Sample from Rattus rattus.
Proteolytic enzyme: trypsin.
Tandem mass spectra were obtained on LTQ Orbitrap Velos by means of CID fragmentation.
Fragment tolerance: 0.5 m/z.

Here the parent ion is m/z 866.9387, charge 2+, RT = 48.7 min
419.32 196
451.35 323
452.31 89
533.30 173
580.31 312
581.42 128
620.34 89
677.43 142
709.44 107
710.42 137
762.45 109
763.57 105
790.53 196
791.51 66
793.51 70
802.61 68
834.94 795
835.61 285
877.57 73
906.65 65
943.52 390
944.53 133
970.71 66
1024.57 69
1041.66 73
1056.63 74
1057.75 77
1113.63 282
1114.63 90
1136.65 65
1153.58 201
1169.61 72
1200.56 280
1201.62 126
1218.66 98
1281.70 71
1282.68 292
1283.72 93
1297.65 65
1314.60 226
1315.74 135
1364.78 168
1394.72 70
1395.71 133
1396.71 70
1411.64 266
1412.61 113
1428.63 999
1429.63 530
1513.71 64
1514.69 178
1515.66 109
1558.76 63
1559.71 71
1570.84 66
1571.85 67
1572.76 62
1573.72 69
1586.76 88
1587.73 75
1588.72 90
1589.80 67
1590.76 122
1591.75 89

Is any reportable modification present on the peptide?
Yes, it is modified: an iTRAQ 8-plex tag on the N-terminus.

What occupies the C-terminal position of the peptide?
Arginine, symbol R.

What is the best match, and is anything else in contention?
(+304.21)-NNSGLSFEELYR - 0.99

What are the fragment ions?
419.32: b1+
451.35: y3+
452.31: y3+ isotope
533.30: b2+
580.31: y4+
581.42: y4+ isotope
620.34: b3+
677.43: b4+
709.44: y5+
762.45: a5+
790.53: b5+
791.51: b5+ isotope
877.57: b6+
943.52: y7+
944.53: y7+ isotope
1024.57: b7+
1056.63: y8+
1113.63: y9+
1114.63: y9+ isotope
1136.65: b8-NH3+
1153.58: b8+
1200.56: y10+
1201.62: y10+ isotope
1282.68: b9+
1283.72: b9+ isotope
1297.65: y11-NH3+
1314.60: y11+
1315.74: y11+ isotope
1395.71: b10+
1396.71: b10+ isotope
1558.76: b11+
1559.71: b11+ isotope

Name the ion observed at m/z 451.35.
Peak m/z 451.35 -> y3+: the last 3 residues (LYR), charge 1+.

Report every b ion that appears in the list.
b1, b2, b3, b4, b5, b6, b7, b8, b9, b10 and b11.